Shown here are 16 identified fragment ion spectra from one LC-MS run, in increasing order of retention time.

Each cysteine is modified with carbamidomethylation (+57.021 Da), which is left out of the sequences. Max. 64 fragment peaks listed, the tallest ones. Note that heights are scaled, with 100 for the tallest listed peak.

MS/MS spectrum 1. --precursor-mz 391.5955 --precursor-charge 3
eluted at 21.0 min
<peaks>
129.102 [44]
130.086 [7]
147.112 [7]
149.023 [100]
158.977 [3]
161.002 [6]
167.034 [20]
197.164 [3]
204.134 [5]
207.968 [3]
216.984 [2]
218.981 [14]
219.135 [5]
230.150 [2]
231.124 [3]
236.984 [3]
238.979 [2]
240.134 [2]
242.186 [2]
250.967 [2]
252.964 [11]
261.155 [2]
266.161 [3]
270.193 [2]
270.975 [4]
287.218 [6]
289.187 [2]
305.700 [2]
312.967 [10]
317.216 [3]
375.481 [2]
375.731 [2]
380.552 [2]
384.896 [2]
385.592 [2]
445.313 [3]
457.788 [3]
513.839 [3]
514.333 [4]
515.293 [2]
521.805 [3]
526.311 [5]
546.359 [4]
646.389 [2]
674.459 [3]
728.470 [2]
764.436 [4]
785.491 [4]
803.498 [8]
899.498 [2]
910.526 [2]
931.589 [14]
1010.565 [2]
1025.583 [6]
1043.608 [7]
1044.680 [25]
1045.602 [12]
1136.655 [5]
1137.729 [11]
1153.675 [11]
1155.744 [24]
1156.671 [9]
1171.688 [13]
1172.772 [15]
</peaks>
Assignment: KLKEKTKIGK
Chance of being right: 0.99
Mods: none | Chemical formula: C53H101N15O14 | Bond coverage: 9 of 9 | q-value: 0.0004 | From protein: Chromodomain-helicase-DNA-binding protein 9 (CHD9, Q3L8U1) | Order taken from the database: none
Peak labels: y1-18 129.102, y1-17 130.086, y1 147.112, y2 204.134, b2 242.186, b5-17^2 305.700, y3 317.216, p-18^3 385.592, y4 445.313, y8-17^2 457.788, b9^2 513.839, y9-17^2 514.333, y5 546.359, y6 674.459, b6 728.470, y7-18 785.491, y7 803.498, y8 931.589, y9 1044.680, p 1172.772

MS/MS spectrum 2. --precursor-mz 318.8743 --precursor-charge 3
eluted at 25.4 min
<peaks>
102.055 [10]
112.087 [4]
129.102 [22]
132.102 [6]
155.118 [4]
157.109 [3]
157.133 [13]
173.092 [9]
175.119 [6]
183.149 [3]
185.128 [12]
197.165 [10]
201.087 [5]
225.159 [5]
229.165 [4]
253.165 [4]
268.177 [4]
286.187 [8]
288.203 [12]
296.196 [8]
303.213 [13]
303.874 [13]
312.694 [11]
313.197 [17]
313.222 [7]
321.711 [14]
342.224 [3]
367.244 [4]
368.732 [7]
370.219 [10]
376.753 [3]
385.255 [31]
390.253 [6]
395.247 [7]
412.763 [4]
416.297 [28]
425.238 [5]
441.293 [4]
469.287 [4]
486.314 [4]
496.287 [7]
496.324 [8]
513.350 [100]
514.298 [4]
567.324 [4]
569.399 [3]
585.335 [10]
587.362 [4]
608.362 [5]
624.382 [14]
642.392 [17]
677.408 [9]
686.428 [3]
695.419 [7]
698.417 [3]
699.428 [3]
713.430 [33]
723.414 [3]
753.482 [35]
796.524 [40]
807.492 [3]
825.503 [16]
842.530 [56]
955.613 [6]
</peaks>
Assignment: KLAEPLRK
Chance of being right: 0.99
Mods: none | Chemical formula: C43H79N13O11 | Bond coverage: 5 of 7 | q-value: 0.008 | From protein: Outer kinetochore KNL1 complex subunit KNL1 (KNL1, Q8NG31) | Order taken from the database: K1-L2, R7-K8
Peak labels: immonium E 102.055, immonium R-17 112.087, y1-18 129.102, b2-17 225.159, y2-17 286.187, b3-17 296.196, y2 303.213, y5-18^2 312.694, p-17^3 313.197, b3 313.222, internal-PLR 367.244, y3 416.297, b4-17 425.238, internal-EPLR 496.287, y4-17 496.324, y4 513.350, y5-18 624.382, y5 642.392, y6-18 695.419, y6 713.430

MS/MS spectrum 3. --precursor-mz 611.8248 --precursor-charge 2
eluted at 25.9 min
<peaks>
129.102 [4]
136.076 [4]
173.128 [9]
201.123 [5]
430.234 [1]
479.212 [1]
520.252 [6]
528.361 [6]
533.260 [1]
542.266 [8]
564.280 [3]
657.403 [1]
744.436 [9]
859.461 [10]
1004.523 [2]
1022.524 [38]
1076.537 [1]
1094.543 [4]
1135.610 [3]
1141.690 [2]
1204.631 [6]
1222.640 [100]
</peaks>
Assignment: SLYDSEPRKK
Chance of being right: 0.99
Mods: none | Chemical formula: C53H87N15O18 | Bond coverage: 7 of 9 | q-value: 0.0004 | From protein: RNA-binding protein MEX3B (MEX3B, Q6ZN04) | Order taken from the database: P7-K9
Peak labels: y1-18 129.102, immonium Y 136.076, a2 173.128, b2 201.123, y7^2 430.234, b4 479.212, y4 528.361, y5 657.403, y6 744.436, y7 859.461, y8-18 1004.523, y8 1022.524, b9 1076.537, y9 1135.610, p 1222.640

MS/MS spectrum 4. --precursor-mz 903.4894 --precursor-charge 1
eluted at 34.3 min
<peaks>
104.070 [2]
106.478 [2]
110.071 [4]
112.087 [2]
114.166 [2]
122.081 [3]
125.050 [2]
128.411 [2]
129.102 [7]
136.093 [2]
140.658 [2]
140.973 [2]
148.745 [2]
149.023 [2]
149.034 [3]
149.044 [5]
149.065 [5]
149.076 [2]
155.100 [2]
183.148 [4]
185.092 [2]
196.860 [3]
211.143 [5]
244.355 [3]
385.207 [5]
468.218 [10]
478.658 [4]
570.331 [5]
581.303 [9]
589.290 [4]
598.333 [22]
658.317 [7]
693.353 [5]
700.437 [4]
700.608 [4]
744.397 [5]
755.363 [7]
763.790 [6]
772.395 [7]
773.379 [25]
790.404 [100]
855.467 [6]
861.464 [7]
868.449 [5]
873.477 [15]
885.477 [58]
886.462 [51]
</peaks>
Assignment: LPSSGRSSL
Chance of being right: 0.95
Mods: none | Chemical formula: C37H66N12O14 | Bond coverage: 5 of 8 | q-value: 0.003 | From protein: BAG family molecular chaperone regulator 3 (BAG3, O95817) | Order taken from the database: G5-R6
Peak labels: immonium R-17 112.087, a2 183.148, internal-PS 185.092, b2 211.143, b4 385.207, b6-17 581.303, y6-17 589.290, b6 598.333, y7 693.353, a8 744.397, b8-17 755.363, b8 772.395, y8-17 773.379, y8 790.404, p-18 885.477, p-17 886.462

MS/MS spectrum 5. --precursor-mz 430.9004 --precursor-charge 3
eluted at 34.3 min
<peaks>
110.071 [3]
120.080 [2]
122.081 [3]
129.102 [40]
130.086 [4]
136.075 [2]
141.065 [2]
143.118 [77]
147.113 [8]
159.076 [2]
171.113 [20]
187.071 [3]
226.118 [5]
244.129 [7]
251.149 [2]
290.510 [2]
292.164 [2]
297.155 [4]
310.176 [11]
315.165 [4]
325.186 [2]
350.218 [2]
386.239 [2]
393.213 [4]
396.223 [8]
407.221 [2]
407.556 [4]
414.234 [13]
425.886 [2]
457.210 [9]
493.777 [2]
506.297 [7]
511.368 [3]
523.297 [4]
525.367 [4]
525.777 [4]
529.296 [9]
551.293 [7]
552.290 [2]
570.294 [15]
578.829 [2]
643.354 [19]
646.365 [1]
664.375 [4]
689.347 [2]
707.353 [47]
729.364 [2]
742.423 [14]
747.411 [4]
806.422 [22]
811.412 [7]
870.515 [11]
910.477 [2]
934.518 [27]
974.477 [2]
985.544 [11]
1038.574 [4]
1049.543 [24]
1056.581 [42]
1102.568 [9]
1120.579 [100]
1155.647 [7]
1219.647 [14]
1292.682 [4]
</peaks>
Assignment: AVADKVHLM[Oxidation]YK
Chance of being right: 0.99
Mods: oxidation on M9 | Chemical formula: C58H95N15O16S | Bond coverage: 10 of 10 | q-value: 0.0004 | From protein: E3 ubiquitin/ISG15 ligase TRIM25 (TRIM25, Q14258) | Order taken from the database: none
Peak labels: immonium H 110.071, y1-18 129.102, y1-17 130.086, immonium Y 136.075, a2 143.118, y1 147.113, internal-AD-28 159.076, b2 171.113, internal-AD 187.071, internal-DK 244.129, internal-HL 251.149, y2-18 292.164, y2 310.176, internal-ADK 315.165, internal-VHL 350.218, y3-64 393.213, y10^3 407.221, internal-VADK 414.234, y3 457.210, y4-64 506.297, y4 570.294, y5-64 643.354, y5 707.353, y6-64 742.423, y6 806.422, y7-64 870.515, y7 934.518, y8-64 985.544, y8 1049.543, y9-64 1056.581, y9-18 1102.568, y9 1120.579, y10-64 1155.647, y10 1219.647

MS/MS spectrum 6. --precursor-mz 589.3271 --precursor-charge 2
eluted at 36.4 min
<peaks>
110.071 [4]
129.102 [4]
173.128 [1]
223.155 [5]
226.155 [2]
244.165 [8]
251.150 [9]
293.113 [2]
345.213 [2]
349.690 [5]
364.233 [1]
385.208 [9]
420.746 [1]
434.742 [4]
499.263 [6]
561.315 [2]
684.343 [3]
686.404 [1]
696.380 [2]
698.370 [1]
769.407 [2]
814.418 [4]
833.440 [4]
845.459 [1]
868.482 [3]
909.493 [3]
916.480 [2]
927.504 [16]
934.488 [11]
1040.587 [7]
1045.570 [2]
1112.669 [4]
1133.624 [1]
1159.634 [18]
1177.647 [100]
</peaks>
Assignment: HLINAFHTPK
Chance of being right: 0.99
Mods: none | Chemical formula: C55H84N16O13 | Bond coverage: 6 of 9 | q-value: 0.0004 | From protein: ATP-dependent zinc metalloprotease YME1L1 (YME1L1, Q96TA2) | Order taken from the database: N4-F6, P9-K10
Peak labels: immonium H 110.071, y1-18 129.102, a2 223.155, y2-18 226.155, y2 244.165, b2 251.150, y3 345.213, b3 364.233, b6 696.380, y7 814.418, b7 833.440, y8-18 909.493, b8-18 916.480, y8 927.504, b8 934.488, y9 1040.587, p 1177.647
Probable second peptide in the scan: RLYQHAVEY, 2+, precursor 589.80. Ions: b4 561.315, b5 698.370, b6 769.407, b7 868.482

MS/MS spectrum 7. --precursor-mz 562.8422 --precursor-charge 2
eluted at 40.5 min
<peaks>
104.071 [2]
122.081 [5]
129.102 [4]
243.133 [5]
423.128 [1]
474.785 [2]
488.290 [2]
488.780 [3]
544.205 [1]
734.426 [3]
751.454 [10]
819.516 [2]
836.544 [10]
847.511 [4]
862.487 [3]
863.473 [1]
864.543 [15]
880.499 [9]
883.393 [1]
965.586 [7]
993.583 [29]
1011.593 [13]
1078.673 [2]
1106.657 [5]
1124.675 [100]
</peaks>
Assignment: LPRKGAQLEL
Chance of being right: 0.90
Mods: none | Chemical formula: C50H89N15O14 | Bond coverage: 4 of 9 | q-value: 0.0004 | From protein: Small ribosomal subunit protein mS38 (AURKAIP1, Q9NWT8) | Order taken from the database: P2-Q7
Peak labels: y2-18 243.133, b9-18^2 488.290, b9-17^2 488.780, b7-17 734.426, b7 751.454, a8 836.544, b8-17 847.511, b8 864.543, a9 965.586, b9 993.583, y9 1011.593, p 1124.675

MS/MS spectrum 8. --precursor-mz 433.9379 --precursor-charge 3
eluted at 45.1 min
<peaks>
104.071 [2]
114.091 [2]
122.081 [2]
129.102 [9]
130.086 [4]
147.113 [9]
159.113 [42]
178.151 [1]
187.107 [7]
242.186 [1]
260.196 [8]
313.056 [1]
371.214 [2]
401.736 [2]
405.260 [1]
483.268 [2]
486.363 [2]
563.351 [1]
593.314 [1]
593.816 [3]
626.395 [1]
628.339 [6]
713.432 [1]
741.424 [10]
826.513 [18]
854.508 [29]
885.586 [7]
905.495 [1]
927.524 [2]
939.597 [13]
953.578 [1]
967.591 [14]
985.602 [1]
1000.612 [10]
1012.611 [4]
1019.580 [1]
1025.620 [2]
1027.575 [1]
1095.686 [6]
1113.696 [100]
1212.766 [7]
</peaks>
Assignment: SVIDRKDLIIK
Chance of being right: 0.99
Mods: none | Chemical formula: C58H106N16O17 | Bond coverage: 8 of 10 | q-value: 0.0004 | From protein: SUMO-interacting motif-containing protein 1 (SIMC1, Q8NDZ2) | Order taken from the database: R5-D7
Peak labels: y1-18 129.102, y1-17 130.086, y1 147.113, a2 159.113, b2 187.107, y2-18 242.186, y2 260.196, y4 486.363, y7 885.586, b8 927.524, y8 1000.612, y9-18 1095.686, y9 1113.696, y10 1212.766

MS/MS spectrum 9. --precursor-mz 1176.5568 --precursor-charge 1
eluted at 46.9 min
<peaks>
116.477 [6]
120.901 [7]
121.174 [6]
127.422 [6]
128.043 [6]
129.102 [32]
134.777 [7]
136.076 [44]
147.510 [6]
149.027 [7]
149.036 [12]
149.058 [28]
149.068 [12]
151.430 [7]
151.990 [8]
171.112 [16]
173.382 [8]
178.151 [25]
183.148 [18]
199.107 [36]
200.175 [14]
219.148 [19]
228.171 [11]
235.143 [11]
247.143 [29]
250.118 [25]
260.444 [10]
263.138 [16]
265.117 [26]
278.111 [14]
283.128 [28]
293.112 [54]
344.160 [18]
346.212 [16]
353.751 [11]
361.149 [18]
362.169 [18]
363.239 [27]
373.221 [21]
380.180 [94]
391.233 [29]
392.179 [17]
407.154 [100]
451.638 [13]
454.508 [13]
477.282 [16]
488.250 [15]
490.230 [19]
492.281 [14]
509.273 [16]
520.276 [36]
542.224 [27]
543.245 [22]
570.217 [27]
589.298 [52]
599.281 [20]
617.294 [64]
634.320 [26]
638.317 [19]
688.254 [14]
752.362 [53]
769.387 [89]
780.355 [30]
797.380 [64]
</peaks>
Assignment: KVYENYPTY
Chance of being right: 0.99
Mods: none | Chemical formula: C56H77N11O17 | Bond coverage: 6 of 8 | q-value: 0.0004 | From protein: Protein DEK (DEK, P35659) | Order taken from the database: K1-V2, T8-Y9
Peak labels: immonium Y 136.076, a2 200.175, b2 228.171, y2-18 265.117, y2 283.128, y3-18 362.169, a3 363.239, y3 380.180, b3 391.233, internal-VYE 392.179, internal-YEN 407.154, a4 492.281, b4 520.276, y4 543.245, internal-YENY 570.217, b5-17 617.294, b5 634.320, a6 769.387, b6-17 780.355, b6 797.380

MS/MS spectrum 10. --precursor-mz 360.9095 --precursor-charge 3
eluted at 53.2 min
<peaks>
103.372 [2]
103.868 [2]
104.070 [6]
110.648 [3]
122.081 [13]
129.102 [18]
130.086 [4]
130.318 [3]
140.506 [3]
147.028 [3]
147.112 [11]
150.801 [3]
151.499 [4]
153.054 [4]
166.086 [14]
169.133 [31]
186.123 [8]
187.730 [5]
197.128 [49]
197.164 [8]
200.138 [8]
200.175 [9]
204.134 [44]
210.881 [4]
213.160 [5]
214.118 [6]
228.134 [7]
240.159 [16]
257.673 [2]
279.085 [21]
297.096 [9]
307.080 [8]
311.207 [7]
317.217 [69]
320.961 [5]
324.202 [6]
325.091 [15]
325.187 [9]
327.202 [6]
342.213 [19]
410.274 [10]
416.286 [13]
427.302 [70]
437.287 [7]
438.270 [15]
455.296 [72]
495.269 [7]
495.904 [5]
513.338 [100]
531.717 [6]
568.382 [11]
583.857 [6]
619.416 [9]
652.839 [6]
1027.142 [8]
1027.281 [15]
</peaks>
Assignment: KVNIIPVIGK
Chance of being right: 0.99
Mods: none | Chemical formula: C51H93N13O12 | Bond coverage: 7 of 9 | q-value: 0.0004 | From protein: Septin-1 (SEPTIN1, Q8WYJ6) | Order taken from the database: K1-N3
Peak labels: y1-18 129.102, y1-17 130.086, y1 147.112, internal-PV-28 169.133, y2-18 186.123, internal-PV 197.128, internal-NI-28 200.138, a2 200.175, y2 204.134, internal-VI 213.160, internal-VN 214.118, internal-NI 228.134, y3 317.217, b3-18 324.202, b3-17 325.187, internal-VNI 327.202, b3 342.213, y4 416.286, a4 427.302, b4-18 437.287, b4-17 438.270, b4 455.296, y5 513.338, b5 568.382

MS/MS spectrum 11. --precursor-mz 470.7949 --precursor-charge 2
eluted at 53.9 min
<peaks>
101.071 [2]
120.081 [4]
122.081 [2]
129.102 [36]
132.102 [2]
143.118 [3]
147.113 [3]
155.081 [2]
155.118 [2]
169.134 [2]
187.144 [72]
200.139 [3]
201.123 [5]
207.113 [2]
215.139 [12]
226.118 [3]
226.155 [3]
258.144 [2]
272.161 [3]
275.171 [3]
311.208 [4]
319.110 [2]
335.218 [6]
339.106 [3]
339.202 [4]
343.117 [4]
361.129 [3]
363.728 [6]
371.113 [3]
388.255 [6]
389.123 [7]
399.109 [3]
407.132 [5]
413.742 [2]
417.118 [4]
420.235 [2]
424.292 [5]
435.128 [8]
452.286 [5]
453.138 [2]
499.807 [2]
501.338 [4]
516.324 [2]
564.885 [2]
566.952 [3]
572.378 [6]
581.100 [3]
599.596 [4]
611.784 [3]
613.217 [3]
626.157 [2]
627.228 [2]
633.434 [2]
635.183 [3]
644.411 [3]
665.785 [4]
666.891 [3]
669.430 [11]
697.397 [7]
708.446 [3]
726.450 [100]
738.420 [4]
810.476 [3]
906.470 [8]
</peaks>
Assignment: TLGPALLQK
Chance of being right: 0.99
Mods: none | Chemical formula: C43H77N11O12 | Bond coverage: 7 of 8 | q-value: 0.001 | From protein: Beta-enolase (ENO3, P13929) | Order taken from the database: T1-L2
Peak labels: immonium Q 101.071, y1-18 129.102, y1 147.113, internal-GP 155.081, a2 187.144, b2 215.139, internal-GPA 226.118, y2-17 258.144, b3 272.161, y2 275.171, y6^2 335.218, internal-LGPA 339.202, y7^2 363.728, y3 388.255, y4 501.338, y5 572.378, y6 669.430, y7 726.450

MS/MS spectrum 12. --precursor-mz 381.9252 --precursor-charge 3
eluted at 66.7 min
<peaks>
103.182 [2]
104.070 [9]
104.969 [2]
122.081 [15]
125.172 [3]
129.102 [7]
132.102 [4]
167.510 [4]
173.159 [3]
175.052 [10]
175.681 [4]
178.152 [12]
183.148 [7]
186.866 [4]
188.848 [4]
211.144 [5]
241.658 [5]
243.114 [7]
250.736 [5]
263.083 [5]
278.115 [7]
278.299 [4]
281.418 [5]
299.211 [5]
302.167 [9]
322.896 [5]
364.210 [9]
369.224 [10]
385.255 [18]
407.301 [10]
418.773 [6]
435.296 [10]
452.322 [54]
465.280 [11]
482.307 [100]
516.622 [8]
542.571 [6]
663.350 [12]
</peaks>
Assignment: KLPLPLPPRL
Chance of being right: 0.90
Mods: none | Chemical formula: C56H98N14O11 | Bond coverage: 4 of 9 | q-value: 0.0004 | From protein: Hematopoietic SH2 domain-containing protein (HSH2D, Q96JZ2) | Order taken from the database: K1-L4, P5-L6, P8-R9
Peak labels: y1 132.102, internal-LP-28 183.148, internal-LP 211.144, y4^2 241.658, y3 385.255, b4-17 435.296, b4 452.322, y4-17 465.280, y4 482.307

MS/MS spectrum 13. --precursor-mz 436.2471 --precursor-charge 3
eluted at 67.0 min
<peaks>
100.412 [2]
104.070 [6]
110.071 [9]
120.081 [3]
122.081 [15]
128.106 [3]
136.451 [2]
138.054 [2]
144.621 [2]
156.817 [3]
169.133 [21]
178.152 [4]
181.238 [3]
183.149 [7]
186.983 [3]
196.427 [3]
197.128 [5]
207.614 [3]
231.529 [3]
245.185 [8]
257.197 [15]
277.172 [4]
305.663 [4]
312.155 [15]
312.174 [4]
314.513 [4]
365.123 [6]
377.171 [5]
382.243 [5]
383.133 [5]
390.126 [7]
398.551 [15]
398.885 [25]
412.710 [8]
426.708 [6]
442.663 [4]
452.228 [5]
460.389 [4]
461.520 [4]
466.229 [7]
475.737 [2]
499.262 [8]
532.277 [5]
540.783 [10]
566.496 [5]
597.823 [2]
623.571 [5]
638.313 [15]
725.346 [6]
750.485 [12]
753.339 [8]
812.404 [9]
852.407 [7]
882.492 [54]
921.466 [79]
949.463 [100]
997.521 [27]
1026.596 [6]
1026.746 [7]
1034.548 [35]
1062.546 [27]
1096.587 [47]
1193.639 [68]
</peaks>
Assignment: LPVDWRGTHLL
Chance of being right: 0.99
Mods: none | Chemical formula: C61H95N17O15 | Bond coverage: 6 of 10 | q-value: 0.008 | From protein: Equilibrative nucleoside transporter 4 (SLC29A4, Q7RTT9) | Order taken from the database: W5-T8
Peak labels: immonium H 110.071, a2 183.149, y2 245.185, internal-PVD 312.155, y3 382.243, y10^3 398.551, y8^2 499.262, y7 882.492, y8 997.521, a9 1034.548, b9 1062.546, y9 1096.587, y10 1193.639

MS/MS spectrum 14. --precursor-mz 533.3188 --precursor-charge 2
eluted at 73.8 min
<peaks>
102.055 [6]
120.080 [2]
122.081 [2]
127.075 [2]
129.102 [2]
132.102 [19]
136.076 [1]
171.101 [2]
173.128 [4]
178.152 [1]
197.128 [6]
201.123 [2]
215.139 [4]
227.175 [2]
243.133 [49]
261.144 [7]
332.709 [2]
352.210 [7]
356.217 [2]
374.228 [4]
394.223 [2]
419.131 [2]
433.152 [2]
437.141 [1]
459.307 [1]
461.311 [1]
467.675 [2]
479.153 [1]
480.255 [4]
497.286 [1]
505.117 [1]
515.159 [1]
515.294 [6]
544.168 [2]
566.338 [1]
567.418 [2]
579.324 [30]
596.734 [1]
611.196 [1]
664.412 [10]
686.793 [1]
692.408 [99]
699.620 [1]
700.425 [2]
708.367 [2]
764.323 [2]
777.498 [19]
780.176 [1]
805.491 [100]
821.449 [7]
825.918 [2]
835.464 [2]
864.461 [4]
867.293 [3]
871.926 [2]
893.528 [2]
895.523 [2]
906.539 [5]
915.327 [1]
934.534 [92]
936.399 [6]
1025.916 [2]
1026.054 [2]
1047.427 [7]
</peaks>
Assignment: RPPEVILEL
Chance of being right: 0.99
Mods: none | Chemical formula: C49H84N12O14 | Bond coverage: 5 of 8 | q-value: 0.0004 | From protein: Dual specificity protein kinase CLK3 (CLK3, P49761) | Order taken from the database: R1-E4
Peak labels: immonium E 102.055, y1 132.102, internal-IL 227.175, y2-18 243.133, y2 261.144, y3-18 356.217, y3 374.228, b4 480.255, b5 579.324, a6 664.412, b6 692.408, a7 777.498, b7 805.491, a8 906.539, b8 934.534

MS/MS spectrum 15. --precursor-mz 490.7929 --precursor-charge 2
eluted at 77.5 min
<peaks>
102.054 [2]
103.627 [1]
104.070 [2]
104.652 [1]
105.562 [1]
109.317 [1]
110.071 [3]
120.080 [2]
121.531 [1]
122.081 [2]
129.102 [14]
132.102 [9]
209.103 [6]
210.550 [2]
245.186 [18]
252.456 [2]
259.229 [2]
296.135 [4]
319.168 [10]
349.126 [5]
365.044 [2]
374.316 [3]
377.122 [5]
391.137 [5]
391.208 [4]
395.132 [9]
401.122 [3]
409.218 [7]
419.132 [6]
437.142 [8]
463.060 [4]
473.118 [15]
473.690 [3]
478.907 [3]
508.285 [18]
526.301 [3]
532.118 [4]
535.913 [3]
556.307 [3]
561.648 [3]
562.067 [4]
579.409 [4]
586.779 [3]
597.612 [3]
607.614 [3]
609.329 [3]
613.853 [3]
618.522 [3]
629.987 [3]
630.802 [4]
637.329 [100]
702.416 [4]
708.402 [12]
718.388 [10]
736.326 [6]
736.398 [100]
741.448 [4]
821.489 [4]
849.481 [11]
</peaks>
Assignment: HASIVEVLL
Chance of being right: 0.99
Mods: none | Chemical formula: C45H77N11O13 | Bond coverage: 7 of 8 | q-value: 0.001 | From protein: GA-binding protein subunit beta-1 (GABPB1, Q06547) | Order taken from the database: H1-A2
Peak labels: immonium E 102.054, immonium H 110.071, y1 132.102, b2 209.103, y2 245.186, b3 296.135, b6^2 319.168, b4-18 391.208, b4 409.218, b5 508.285, b6 637.329, a7 708.402, b7-18 718.388, b7 736.398, a8 821.489, b8 849.481

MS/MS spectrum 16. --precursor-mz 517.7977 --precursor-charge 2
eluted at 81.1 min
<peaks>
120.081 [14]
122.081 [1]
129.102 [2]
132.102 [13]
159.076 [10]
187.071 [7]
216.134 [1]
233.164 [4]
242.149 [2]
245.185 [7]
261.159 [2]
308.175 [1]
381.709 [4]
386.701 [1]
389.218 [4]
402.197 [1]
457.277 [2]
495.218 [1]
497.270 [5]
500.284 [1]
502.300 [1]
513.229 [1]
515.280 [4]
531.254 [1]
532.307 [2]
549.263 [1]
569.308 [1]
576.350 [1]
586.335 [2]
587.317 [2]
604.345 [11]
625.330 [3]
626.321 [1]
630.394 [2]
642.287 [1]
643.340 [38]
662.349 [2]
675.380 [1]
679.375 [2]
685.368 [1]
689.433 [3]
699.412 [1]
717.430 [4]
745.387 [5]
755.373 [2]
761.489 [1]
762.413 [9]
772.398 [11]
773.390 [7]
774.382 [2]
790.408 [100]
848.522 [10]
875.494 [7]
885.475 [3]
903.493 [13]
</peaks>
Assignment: DASKLQFIL
Chance of being right: 0.99
Mods: none | Chemical formula: C48H79N11O14 | Bond coverage: 7 of 8 | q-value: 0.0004 | From protein: Dynactin subunit 3 (DCTN3, O75935) | Order taken from the database: D1-A2
Peak labels: immonium F 120.081, y1 132.102, a2 159.076, b2 187.071, internal-SK 216.134, internal-FI-28 233.164, internal-LQ 242.149, y2 245.185, internal-FI 261.159, b7-18^2 386.701, internal-LQF 389.218, b4 402.197, internal-SKLQ 457.277, b5-18 497.270, y4-18 502.300, b5 515.280, b6-18 625.330, b6 643.340, y6 761.489, a7 762.413, b7-18 772.398, b7 790.408, y7 848.522, a8 875.494, b8-18 885.475, b8 903.493

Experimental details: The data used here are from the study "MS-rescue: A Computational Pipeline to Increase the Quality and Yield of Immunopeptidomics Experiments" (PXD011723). The origin of the sample is Homo sapiens. Immunopeptidomics of the Jurkat T-cell leukemia line, in which HLA class I peptides were isolated after cell lysis with different detergents at concentrations above or below their critical micelle concentration. The data serve to test a computational pipeline that refines peptide-spectrum assignment using the HLA allele binding specificities of the cell line. No digest: the peptides were measured without adding a protease. The peptides were measured on Orbitrap Fusion Lumos.